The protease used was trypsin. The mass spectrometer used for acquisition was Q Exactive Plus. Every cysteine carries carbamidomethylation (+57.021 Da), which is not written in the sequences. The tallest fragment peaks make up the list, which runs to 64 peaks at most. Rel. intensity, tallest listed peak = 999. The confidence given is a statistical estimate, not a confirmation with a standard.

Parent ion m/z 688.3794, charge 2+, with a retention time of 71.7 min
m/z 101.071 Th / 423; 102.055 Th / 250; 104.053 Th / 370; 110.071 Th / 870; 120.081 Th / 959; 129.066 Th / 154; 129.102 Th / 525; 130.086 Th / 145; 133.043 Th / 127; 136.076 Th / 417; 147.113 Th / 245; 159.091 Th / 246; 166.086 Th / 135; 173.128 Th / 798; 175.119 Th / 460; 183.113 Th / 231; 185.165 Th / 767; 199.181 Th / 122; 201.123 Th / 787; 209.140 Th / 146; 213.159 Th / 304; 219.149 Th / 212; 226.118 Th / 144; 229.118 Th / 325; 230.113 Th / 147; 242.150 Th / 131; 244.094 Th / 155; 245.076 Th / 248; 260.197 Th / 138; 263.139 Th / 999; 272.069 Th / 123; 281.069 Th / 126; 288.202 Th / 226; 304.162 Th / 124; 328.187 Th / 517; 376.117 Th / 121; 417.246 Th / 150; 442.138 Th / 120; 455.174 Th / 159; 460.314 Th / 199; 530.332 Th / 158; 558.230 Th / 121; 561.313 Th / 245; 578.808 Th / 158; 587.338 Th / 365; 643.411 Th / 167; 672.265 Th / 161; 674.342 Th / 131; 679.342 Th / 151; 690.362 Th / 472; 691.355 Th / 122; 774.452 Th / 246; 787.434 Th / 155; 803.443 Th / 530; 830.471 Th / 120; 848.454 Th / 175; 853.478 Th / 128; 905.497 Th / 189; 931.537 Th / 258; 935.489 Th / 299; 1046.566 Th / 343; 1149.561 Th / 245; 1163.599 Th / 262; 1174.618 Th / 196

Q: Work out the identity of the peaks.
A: 147.113 (y1 +K); 260.197 (y2 +L); 460.314 (y4 +SL); 848.454 (y7 +CEV); 935.489 (y8 +S); 1163.599 (y10 +DL); 213.159 (b2 +VL); 328.187 (b3 +D); 129.102 (y1-H2O); 130.086 (y1-NH3); 185.165 (a2); 102.055 (immonium E); 133.043 (immonium C(cam))

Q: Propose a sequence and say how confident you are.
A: VLDLSCEVSLLK
Assignment confidence: 99%